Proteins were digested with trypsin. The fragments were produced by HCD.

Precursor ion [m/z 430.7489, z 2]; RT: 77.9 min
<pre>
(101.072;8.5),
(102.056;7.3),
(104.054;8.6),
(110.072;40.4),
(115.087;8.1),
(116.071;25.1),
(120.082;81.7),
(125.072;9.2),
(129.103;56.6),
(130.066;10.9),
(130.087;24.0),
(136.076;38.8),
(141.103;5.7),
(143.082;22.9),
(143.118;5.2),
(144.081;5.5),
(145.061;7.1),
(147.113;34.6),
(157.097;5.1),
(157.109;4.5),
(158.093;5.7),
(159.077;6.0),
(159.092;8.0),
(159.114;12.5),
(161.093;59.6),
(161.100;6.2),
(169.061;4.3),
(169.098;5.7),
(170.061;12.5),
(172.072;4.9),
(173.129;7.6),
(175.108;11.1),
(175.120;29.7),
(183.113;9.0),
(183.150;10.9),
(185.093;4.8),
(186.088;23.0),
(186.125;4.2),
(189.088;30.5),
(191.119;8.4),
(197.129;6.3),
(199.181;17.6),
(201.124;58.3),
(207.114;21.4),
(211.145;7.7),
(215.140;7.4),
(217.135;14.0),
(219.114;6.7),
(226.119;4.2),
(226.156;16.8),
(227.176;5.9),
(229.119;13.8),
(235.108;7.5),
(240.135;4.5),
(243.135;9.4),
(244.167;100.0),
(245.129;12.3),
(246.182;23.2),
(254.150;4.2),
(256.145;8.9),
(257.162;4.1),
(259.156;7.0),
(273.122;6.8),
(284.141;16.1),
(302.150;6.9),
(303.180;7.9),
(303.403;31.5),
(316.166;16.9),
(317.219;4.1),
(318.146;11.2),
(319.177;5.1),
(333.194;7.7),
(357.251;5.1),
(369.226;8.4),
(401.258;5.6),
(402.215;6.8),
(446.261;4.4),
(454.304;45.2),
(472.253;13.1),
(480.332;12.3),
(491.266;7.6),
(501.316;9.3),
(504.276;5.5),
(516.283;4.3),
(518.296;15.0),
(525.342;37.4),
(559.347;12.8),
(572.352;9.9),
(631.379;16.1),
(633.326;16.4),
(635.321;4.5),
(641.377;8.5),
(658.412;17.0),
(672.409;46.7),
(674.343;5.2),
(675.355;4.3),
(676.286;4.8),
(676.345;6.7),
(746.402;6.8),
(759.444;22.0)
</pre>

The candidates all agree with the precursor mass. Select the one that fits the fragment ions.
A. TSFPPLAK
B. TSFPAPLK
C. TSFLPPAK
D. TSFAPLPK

Option: D; peptide: TSFAPLPK. How many b and y ions does each candidate match? 5 for A, 6 for B, 5 for C and 8 for D.

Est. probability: 99%
Peak annotations: 120.082 [immonium F]; 129.103 [y1-H2O]; 130.087 [y1-NH3]; 147.113 [y1]; 161.093 [a2]; 189.088 [b2]; 226.156 [y2-H2O]; 244.167 [y2]; 316.166 [internal-FAP]; 318.146 [b3-H2O]; 357.251 [y3]; 454.304 [y4]; 525.342 [y5]; 672.409 [y6]; 759.444 [y7]